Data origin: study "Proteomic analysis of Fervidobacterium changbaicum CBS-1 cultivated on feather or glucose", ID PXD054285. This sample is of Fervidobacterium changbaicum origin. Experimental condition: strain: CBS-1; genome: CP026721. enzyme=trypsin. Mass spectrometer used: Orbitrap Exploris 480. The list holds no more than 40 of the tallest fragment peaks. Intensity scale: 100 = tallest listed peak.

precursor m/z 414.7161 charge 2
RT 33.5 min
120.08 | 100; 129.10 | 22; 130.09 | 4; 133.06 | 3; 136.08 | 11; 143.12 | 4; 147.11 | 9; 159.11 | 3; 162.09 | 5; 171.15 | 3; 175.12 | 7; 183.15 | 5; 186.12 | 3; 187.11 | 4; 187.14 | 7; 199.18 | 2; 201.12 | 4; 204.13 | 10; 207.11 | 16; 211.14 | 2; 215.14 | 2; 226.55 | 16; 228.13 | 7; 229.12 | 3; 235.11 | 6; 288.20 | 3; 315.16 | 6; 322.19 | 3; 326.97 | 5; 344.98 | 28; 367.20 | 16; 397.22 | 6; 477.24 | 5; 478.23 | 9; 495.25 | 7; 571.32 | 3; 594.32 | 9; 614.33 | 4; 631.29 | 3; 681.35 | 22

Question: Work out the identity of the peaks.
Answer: 147.11 (y_1 +K); 204.13 (y_2 +G); 367.20 (y_3 +Y); 495.25 (y_4 +Q); 594.32 (y_5 +V); 681.35 (y_6 +S); 235.11 (b_2 +FS); 129.10 (y_1-H2O); 130.09 (y_1-NH3); 186.12 (y_2-H2O); 187.11 (y_2-NH3); 477.24 (y_4-H2O); 478.23 (y_4-NH3); 207.11 (a_2); 228.13 (internal VQ); 315.16 (internal SVQ); 120.08 (Imm-F); 136.08 (Imm-Y)

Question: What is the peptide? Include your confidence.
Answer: FSVQYGK (prob. 99%)

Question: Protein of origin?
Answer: Glycoside hydrolase family 16 protein (CBS1_00575, A0ABX5QUD9), residues 85 to 91.

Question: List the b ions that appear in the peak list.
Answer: b2.

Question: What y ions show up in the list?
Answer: y1, y2, y3, y4, y5 and y6.